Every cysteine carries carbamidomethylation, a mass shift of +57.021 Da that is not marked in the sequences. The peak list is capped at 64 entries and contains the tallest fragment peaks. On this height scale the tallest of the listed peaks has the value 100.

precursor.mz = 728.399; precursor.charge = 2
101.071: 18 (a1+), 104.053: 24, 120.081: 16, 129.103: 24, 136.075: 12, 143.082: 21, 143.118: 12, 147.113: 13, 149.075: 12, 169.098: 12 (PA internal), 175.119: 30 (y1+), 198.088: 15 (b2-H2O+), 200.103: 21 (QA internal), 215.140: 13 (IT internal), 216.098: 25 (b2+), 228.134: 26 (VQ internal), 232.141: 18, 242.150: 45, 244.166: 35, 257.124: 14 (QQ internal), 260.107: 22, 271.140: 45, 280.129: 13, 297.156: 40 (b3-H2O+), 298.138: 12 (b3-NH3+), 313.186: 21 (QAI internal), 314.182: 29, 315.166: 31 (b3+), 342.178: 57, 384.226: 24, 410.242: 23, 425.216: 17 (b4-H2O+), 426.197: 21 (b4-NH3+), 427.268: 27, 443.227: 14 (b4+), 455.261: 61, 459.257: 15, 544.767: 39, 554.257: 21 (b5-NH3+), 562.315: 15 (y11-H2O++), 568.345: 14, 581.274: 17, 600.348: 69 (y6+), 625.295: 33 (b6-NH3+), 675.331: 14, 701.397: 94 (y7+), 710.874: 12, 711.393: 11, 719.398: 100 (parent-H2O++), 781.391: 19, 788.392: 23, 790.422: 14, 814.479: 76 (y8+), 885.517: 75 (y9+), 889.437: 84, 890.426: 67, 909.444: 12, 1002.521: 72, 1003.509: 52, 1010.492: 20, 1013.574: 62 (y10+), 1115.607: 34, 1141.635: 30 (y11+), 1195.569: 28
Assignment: QSVQQAITPASVAR (confidence 0.99)
Modifications: none | Formula: C61H106N20O21 | Calculated monoisotopic mass: 1454.7841 Da | Intensity explained: 46% | Bonds covered: 8 of 13 | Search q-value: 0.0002
Likely interfering peptide: AAAGALITNTNSQPK [z=2] - 143.082 -> b2+, 147.113 -> y1+, 244.166 -> y2+, 271.140 -> b4+, 342.178 -> b5+, 455.261 -> b6+, 459.257 -> y4+, 568.345 -> b7+, 788.392 -> y7+, 889.437 -> y8+, 1002.521 -> y9+, 1115.607 -> y10+

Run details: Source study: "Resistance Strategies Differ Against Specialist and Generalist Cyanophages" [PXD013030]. Experimental condition: organism: Synechococcus; treatment: cyanophage infection. The proteins underwent trypsin digestion. Precursors were fragmented using HCD; instrument: Q Exactive.